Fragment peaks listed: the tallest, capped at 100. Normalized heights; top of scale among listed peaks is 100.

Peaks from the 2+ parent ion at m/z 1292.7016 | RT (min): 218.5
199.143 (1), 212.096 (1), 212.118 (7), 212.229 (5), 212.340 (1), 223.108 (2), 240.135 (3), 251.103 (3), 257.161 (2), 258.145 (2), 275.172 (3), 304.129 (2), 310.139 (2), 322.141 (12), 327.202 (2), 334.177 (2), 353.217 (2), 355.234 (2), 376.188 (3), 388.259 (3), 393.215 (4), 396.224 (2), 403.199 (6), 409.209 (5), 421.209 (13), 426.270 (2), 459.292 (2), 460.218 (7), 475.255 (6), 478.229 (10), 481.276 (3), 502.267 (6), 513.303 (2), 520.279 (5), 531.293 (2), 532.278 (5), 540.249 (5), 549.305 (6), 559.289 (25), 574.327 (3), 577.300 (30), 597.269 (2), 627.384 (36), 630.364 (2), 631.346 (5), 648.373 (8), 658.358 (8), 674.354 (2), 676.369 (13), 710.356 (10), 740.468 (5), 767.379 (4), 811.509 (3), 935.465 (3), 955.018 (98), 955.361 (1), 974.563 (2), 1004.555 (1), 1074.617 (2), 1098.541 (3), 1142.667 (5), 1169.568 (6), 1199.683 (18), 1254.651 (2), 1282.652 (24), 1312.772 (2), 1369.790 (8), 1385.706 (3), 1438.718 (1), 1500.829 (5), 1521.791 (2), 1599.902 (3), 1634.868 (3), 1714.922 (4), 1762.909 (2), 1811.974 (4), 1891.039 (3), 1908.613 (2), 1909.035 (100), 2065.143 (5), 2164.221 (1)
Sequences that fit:
1. SYAVVGVPPDVMGIGPAYAIPAALQK (confident, 99%)
Modified residues: none
Elemental formula: C120H190N28O33S
Theoretical neutral mass: 2583.3771 Da
Matched intensity: 80%
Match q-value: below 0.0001
Order taken from the database: S1-Y2, P16-A17, P21-A22, Q25-K26
What each peak is: 199.143 int VV, 223.108 a2, 240.135 int PAA, 251.103 b2, 257.161 y2-H2O, 258.145 y2-NH3, 275.172 y2, 304.129 b3-H2O, 310.139 int PPD, 322.141 b3, 327.202 int AVVG, 334.177 int YAV, 353.217 int VGVP, 355.234 int VVGV, 388.259 y3, 393.215 a4, 403.199 b4-H2O, 409.209 int VPPD, 421.209 b4, 459.292 y4, 481.276 int PAALQ, 502.267 b5-H2O, 513.303 y5-NH3, 520.279 b5, 540.249 int PPDVM, 549.305 a6, 559.289 b6-H2O, 577.300 b6, 597.269 int PPDVMG, 627.384 y6, 648.373 y13-NH3 2+, 658.358 b7-H2O, 676.369 b7, 740.468 y7, 811.509 y8, 955.018 y19 2+, 974.563 y9, 1004.555 y20 2+, 1142.667 y11, 1199.683 y12, 1312.772 y13, 1369.790 y14, 1385.706 b14, 1500.829 y15, 1521.791 b16-H2O, 1599.902 y16, 1714.922 y17, 1811.974 y18, 1891.039 y19-H2O, 1909.035 y19, 2065.143 y21

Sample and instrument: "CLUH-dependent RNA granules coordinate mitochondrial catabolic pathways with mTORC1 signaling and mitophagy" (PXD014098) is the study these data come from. The origin of the sample is Mus musculus. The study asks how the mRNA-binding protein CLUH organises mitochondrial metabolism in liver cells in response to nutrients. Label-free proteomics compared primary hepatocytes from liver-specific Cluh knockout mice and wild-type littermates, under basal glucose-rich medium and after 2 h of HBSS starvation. Recorded for this sample: material: primary hepatocytes; genotype: liver-specific Cluh knockout. Digestion protease: trypsin. MS/MS on Q Exactive, fragmentation by HCD.